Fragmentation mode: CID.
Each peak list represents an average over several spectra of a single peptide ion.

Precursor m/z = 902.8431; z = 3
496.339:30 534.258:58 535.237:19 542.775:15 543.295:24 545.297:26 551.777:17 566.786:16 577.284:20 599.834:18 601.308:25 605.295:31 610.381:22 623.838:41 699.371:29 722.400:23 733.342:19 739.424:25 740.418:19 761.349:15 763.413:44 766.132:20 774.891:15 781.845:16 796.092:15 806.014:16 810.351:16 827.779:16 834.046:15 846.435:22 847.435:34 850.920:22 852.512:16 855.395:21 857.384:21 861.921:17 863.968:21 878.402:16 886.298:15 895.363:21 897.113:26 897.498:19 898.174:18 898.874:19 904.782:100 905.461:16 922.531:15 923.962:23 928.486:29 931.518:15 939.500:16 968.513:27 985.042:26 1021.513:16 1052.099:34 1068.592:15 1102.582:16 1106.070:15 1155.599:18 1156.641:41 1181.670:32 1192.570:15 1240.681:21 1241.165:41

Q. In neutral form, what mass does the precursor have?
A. From (m/z − 1.00728) × 3 we get 2705.507 Da.

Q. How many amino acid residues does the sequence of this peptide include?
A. It has 25 residues.

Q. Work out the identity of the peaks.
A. y5 = 534.258 | y6 +A = 605.295 | y8 +QI = 846.435 | y10 +QQ = 1102.582 | y10^2+ = 551.777 | y11^2+ +V = 601.308 | y13^2+ +PV = 699.371 | y14^2+ +K = 763.413 | y20^2+ = 1106.070 | y21^2+ +V = 1155.599 | y23^2+ +GI = 1240.681 | b5 = 496.339 | b6 +N = 610.381 | b7 +E = 739.424 | b8 +L = 852.512 | b10 +ES = 1068.592 | b11 +L = 1181.670 | y10-H2O^2+ = 542.775 | b7-NH3 = 722.400 | b17-NH3^2+ = 922.531 | b7 iso1 = 740.418 | y23^2+ iso1 = 1241.165

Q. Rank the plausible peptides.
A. ILGIVNELESLKPVVQQQIATGNSR 99%

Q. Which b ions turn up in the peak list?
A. b5, b6, b7, b8, b10 and b11.

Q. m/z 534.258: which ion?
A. The peak at m/z 534.258 is assigned to y5, which represents the last 5 residues (TGNSR), charge 1+.

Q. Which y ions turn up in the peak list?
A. y5, y6, y8, y10, y11, y13, y14, y20, y21 and y23.